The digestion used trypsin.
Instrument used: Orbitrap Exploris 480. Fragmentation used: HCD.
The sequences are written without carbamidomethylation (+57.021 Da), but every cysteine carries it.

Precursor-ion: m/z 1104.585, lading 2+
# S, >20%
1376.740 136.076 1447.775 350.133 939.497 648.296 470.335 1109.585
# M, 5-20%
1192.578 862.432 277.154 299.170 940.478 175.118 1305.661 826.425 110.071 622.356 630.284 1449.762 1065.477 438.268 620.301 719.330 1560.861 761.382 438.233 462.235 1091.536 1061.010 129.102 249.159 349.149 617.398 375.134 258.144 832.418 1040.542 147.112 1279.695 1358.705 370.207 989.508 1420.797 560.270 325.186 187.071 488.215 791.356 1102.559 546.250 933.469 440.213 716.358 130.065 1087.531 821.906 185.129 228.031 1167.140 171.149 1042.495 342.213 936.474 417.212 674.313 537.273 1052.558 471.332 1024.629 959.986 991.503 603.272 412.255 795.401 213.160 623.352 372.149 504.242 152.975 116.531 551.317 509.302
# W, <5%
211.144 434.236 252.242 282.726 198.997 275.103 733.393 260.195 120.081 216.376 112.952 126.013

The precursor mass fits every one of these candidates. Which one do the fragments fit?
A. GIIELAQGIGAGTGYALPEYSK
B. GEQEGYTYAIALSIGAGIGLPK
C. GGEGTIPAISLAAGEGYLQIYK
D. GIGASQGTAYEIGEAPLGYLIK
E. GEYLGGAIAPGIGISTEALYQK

Answer: E (GEYLGGAIAPGIGISTEALYQK). Matched fragment ions of the b and y series: 1 for A, 2 for B, 2 for C, 4 for D and 15 for E.

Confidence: 99%
Explained peaks:
  147.112 y1 +K
  438.233 y3 +YQ
  551.317 y4 +L
  622.356 y5 +A
  1052.558 y9
  1109.585 y10 +G
  1279.695 y12 +GI
  1376.740 y13 +P
  1447.775 y14 +A
  1560.861 y15 +I
  187.071 b2 +GE
  350.133 b3 +Y
  648.296 b7
  761.382 b8 +I
  832.418 b9 +A
  129.102 y1-18
  258.144 y2-17
  733.393 y6-18
  630.284 b7-18
  620.301 a7
  185.129 int. AI
  249.159 int. YL-28
  277.154 int. YL
  299.170 int. LGGA
  325.186 int. PGIG
  438.268 int. PGIGI
  136.076 imm(Y)